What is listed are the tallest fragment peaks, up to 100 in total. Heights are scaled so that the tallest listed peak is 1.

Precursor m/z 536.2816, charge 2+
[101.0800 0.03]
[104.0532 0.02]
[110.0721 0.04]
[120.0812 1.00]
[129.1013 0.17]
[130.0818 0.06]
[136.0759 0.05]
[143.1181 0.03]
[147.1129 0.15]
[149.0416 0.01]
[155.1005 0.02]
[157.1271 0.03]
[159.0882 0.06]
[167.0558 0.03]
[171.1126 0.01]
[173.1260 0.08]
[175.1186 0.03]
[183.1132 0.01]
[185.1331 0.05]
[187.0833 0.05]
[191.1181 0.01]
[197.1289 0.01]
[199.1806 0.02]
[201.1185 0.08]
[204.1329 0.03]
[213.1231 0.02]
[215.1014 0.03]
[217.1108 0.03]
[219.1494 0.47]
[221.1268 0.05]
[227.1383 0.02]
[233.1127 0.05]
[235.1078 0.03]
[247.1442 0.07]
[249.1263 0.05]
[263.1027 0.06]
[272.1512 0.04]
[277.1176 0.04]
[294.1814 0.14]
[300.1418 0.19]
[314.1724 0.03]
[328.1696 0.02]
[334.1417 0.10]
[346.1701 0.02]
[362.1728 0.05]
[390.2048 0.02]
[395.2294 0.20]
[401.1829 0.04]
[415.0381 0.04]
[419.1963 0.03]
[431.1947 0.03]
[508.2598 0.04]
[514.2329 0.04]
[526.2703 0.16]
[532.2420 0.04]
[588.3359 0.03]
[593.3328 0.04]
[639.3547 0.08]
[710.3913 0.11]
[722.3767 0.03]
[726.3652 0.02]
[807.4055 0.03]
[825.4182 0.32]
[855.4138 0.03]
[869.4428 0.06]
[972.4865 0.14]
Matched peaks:
* 147.1129 = y1 +K
* 294.1814 = y2 +F
* 395.2294 = y3 +T
* 526.2703 = y4 +M
* 639.3547 = y5 +I
* 710.3913 = y6 +A
* 825.4182 = y7 +D
* 972.4865 = y8 +F
* 247.1442 = b2 +VF
* 362.1728 = b3 +D
* 129.1013 = y1-18
* 508.2598 = y4-18
* 807.4055 = y7-18
* 219.1494 = a2
* 235.1078 = int(FD-28)
* 263.1027 = int(FD)
* 334.1417 = int(FDA)
* 431.1947 = int(DAIM)
* 104.0532 = M immonium
* 120.0812 = F immonium
Putative peptide: VFDAIMTFK
Confidence: 99%
Elemental formula: C51H78N10O13S | Intensity explained: 65% | Backbone bonds with an ion: 8 of 8 | Source protein: Elongation factor 2 (EEF2, Q90705) | Position in protein: 300-308 | Organism: Gallus gallus | Observed mass: 1070.549 Da

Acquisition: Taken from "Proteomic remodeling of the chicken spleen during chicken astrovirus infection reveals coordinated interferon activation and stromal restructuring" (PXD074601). The biological material was derived from Gallus gallus. The study asks how chicken astrovirus infection, linked to white chick syndrome, changes the spleen proteome. Twenty-one-day-old specific-pathogen-free White Leghorn chickens were orally infected with the virus or given PBS, and spleens taken 4 days later were compared by label-free quantitative proteomics and integrated with earlier RNA-seq data. The sample: strain: specific-pathogen-free White Leghorn; material: spleen; time: 4 days post-infection. Protein cleavage by trypsin. What were the spectra measured on? Q Exactive.